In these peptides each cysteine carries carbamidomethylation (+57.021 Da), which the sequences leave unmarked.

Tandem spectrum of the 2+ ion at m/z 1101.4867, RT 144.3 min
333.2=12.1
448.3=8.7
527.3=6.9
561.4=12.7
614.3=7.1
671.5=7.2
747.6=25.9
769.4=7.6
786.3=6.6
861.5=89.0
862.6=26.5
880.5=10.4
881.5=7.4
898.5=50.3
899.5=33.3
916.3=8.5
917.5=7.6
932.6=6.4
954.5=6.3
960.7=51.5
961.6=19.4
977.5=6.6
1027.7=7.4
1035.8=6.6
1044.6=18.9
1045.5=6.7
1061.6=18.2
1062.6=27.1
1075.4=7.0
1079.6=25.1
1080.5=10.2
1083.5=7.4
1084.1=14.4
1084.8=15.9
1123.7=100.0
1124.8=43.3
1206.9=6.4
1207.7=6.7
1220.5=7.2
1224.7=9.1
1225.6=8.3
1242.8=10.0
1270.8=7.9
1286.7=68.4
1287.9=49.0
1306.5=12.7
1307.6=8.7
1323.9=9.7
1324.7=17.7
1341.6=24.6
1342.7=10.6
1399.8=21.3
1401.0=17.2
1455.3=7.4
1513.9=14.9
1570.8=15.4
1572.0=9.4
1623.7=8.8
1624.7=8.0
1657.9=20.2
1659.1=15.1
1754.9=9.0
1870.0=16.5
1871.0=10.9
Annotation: y2 (333.2), y3 (448.3), b5-H2O (527.3), y4 (561.4), b6-H2O (614.3), y5 (747.6), y6 (861.5), y6 iso1 (862.6), b9-H2O (898.5), b9-H2O iso1 (899.5), b9 (916.3), y7 (960.7), y7 iso1 (961.6), b10-H2O (1061.6), b10-NH3 (1062.6), b10 (1079.6), b10 iso1 (1080.5), y8 (1123.7), y8 iso1 (1124.8), y9 (1286.7), y9 iso1 (1287.9), b12-NH3 (1324.7), b12 (1341.6), b12 iso1 (1342.7), y10 (1399.8), y10 iso1 (1401.0), y11 (1513.9), y12 (1570.8), y12 iso1 (1572.0), y13 (1657.9), y13 iso1 (1659.1), b15 (1754.9), b16 (1870.0), b16 iso1 (1871.0)
Sequences that fit:
1. EGDNESGNLYYVNWLDWK (0.90)
Modifications: none | Intensity explained: 77% | Cleavages seen: 12 of 17 | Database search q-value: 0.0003 | Taxon: Bacillus subtilis | Residues the ladder does not order: E1-E5, W17-K18

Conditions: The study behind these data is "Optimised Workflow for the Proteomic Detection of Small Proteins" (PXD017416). organism=Bacillus subtilis subsp. subtilis str. 168. The sample: strain: 168 trp+; material: cells; extract: trypsin digest; method: LTQ Orbitrap Elite, CID. Protein cleavage by trypsin. Acquired with CID fragmentation. The fragment scans are low resolution (about ±0.5 m/z).